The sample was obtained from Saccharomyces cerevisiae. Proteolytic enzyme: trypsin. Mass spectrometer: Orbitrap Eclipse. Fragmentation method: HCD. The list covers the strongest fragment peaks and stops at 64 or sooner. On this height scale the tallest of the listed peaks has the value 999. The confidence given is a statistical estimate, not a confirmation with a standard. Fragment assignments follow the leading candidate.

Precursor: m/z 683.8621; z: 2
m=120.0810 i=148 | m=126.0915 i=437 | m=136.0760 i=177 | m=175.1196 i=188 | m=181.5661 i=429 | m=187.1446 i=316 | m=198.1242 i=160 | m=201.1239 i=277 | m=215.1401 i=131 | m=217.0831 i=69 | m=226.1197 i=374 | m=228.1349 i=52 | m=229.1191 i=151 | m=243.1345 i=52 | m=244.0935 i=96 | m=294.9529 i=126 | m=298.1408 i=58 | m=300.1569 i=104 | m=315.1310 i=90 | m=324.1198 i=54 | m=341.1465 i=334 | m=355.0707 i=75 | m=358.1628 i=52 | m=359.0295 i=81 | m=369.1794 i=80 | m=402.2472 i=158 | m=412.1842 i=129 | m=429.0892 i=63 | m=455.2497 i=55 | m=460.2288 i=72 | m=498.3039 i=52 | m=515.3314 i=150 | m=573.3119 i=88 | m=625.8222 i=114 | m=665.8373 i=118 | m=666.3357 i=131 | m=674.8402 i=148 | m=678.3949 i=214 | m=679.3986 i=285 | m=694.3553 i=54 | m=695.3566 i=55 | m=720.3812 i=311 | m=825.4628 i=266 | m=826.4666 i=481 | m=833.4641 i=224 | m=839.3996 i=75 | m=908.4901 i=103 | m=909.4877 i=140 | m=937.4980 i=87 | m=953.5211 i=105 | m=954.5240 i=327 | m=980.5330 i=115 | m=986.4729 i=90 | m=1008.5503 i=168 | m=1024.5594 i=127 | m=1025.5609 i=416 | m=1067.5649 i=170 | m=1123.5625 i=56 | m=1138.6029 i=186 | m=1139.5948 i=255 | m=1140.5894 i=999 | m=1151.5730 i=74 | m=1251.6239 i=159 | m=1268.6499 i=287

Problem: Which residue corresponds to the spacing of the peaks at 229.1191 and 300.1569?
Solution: The residue matching the gap of 71.0378 is alanine (A), residue mass 71.0371.

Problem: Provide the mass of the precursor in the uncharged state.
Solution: 1365.710 Da, calculated as (m/z − 1.00728) × 2.

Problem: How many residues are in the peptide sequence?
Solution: Residues: 12.

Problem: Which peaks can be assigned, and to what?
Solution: 175.1196 (y1); 460.2288 (y4); 573.3119 (y5); 720.3812 (y6); 833.4641 (y7); 980.5330 (y8); 1067.5649 (y9); 1138.6029 (y10); 229.1191 (b2); 300.1569 (b3); 369.1794 (b4-H2O); 201.1239 (a2); 120.0810 (imm(F))

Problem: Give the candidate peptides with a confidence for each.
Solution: DIASFLFLNNGR
P(correct): 99%

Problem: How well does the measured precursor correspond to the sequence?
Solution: Calculated m/z 683.8593 implies an error of +4.1 ppm.

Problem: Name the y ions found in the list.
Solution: y1, y4, y5, y6, y7, y8, y9 and y10.

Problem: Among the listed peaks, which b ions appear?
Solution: b2 and b3.

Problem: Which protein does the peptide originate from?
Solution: ARF guanine-nucleotide exchange factor 1 (GEA1, P47102), residues 576 to 587.